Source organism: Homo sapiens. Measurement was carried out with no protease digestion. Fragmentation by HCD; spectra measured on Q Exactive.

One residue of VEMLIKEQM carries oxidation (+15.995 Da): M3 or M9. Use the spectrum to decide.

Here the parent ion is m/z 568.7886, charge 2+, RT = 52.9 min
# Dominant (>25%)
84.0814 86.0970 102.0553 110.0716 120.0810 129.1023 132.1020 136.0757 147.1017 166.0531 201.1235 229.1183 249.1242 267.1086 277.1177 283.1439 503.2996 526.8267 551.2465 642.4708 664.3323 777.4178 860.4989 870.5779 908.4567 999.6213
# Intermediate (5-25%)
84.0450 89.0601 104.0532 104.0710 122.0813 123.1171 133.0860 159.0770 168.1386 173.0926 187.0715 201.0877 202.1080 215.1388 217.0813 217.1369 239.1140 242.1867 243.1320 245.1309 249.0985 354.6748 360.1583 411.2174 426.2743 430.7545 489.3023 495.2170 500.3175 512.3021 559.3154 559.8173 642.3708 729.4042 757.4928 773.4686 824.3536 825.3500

The modification lies on M9, hence VEMLIKEQM(ox). The observation of y4 at 551.2465, y5 at 664.3323 and y6 at 777.4178 is consistent with M9 and inconsistent with M3.

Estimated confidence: confident, 99%
Peaks accounted for: 84.0450 [E-H2O immonium]; 84.0814 [K-NH3 immonium]; 86.0970 [L/I immonium]; 102.0553 [E immonium]; 104.0532 [M immonium]; 166.0531 [y1]; 201.1235 [a2]; 229.1183 [b2]; 360.1583 [b3]; 551.2465 [y4]; 664.3323 [y5]; 777.4178 [y6]; 908.4567 [y7]